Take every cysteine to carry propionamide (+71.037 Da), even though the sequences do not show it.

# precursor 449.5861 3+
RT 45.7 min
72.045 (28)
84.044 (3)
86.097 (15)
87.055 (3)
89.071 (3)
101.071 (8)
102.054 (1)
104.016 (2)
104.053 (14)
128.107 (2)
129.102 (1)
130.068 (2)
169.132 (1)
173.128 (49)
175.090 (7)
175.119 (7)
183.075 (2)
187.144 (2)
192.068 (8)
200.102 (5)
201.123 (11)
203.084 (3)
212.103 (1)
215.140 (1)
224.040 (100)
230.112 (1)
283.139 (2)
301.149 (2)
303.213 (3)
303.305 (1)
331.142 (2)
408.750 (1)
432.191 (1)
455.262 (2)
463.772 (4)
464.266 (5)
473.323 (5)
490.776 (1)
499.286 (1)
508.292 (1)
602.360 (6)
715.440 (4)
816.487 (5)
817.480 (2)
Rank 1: SLMAQTLEAVKR (confidence 0.99)
Formula: C57H103N17O18S
Monoisotopic mass: 1345.7388 Da
Precursor mass error: -1.7 ppm
Matched intensity: 52%
Bond coverage: 8 of 11
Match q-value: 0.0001
Measured neutral mass: 1345.736 Da
Labelled peaks:
84.044 → immonium E-H2O
86.097 → immonium L/I
101.071 → immonium Q
102.054 → immonium E
104.053 → immonium M
173.128 → a2
175.090 → int(MA-CO)
175.119 → y1
187.144 → int(TL-CO)
200.102 → int(AQ)
201.123 → b2
203.084 → int(MA)
212.103 → int(QT-H2O)
215.140 → int(TL)
230.112 → int(QT)
283.139 → int(AQT-H2O)
301.149 → int(AQT)
303.213 → y2
331.142 → int(MAQ)
408.750 → y7 2+
432.191 → int(MAQT)
463.772 → y8-H2O 2+
464.266 → y8-NH3 2+
473.323 → y4
499.286 → y9-H2O 2+
508.292 → y9 2+
602.360 → y5
715.440 → y6
816.487 → y7

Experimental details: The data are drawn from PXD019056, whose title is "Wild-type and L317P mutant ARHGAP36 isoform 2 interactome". Derived from Mus musculus. Experimental condition: strain: NIH-3T3; material: fibroblast cells; treatment: retroviral transduction of ARHGAP36-LAP; time: 24 hours after transduction; medium: DMEM with 10% calf serum; extract: LAP tandem affinity purification (anti-GFP and S-protein beads), on-bead digest. Peptides were produced with trypsin as the protease.